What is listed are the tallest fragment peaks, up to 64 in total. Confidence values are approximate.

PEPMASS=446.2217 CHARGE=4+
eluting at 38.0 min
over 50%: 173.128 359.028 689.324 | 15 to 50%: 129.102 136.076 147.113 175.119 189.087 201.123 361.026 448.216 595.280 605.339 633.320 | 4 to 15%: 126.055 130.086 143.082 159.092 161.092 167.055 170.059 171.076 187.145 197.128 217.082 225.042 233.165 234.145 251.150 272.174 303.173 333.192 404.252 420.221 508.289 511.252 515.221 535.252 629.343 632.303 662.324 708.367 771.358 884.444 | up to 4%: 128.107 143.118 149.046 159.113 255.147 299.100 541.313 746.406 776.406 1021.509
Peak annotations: 129.102: y1-18; 130.086: y1-17; 147.113: y1; 161.092: a2; 171.076: b2-18; 189.087: b2; 234.145: y2; 404.252: y4; 511.252: y9^2; 541.313: y5; 771.358: y7; 884.444: y8; 1021.509: y9
Matches:
1. STSESGVIHLDDHGISK [probable]
Mods: none
Chemical formula: C74H120N22O29
Calculated monoisotopic mass: 1780.8592 Da
Precursor neutral mass: 1780.858 Da

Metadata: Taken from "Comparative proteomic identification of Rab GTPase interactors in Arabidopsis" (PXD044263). Taxon: Arabidopsis thaliana. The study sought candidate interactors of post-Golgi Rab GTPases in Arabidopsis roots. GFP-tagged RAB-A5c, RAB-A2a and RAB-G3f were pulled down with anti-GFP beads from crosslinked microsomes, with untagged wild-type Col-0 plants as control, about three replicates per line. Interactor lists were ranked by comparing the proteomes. The sample: strain: Col-0; material: roots; treatment: naphthyl acetic acid; dose: 5 µM; time: 3 days after treatment (17 days growth); medium: 0.3x Murashige and Skoog, 1% sucrose, liquid; extract: anti-GFP co-immunoprecipitation of crosslinked microsomes. Proteolytic enzyme: trypsin. Recorded on Q Exactive.